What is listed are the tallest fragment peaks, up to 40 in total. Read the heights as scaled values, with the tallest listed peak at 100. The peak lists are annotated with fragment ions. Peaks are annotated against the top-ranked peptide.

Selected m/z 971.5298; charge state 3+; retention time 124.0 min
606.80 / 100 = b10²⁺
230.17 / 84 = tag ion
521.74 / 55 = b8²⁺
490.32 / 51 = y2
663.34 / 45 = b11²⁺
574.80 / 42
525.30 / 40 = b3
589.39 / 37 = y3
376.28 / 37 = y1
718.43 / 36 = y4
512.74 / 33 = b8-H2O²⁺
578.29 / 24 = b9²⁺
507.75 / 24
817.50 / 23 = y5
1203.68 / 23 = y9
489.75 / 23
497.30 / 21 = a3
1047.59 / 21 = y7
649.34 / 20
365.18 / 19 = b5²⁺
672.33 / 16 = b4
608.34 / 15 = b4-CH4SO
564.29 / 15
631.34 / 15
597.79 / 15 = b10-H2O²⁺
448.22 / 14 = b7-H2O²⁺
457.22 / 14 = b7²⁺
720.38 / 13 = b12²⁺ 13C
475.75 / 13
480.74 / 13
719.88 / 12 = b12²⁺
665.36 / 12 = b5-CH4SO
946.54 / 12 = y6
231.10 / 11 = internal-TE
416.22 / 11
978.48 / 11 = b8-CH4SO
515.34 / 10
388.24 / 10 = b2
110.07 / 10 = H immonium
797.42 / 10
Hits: {"(tmt)-GTHM(ox)GPSEIGLLATVGVTEVEVNK(tmt)": "firm, 99%"}
Calculated monoisotopic mass: 2911.5731 Da
Share of listed intensity explained: 81%
Bond coverage: 18 of 23
Protein: Gephyrin (Gphn, Q8BUV3)
Organism: Mus musculus
Residues the ladder does not order: G1-T2, P6-S7, A13-V15, G16-V17

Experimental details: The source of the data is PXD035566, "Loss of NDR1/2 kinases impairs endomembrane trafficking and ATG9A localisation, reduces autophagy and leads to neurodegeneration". This one is from Mus musculus. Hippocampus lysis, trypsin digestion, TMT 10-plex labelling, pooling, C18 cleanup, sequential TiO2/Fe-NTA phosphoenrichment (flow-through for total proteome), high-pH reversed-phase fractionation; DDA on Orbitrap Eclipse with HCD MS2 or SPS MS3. The sample: strain: C57BL/6J background; material: hippocampus; time: postnatal day 20; extract: total proteome (phospho-enrichment flow-through), high-pH reversed-phase fraction; tmt mix: 5 control and 5 Ndr1/2 double knockout hippocampi; fraction: high-pH fraction 4. The sample was digested using trypsin. The peptide ions were fragmented by HCD; the mass spectrometer was Orbitrap Eclipse.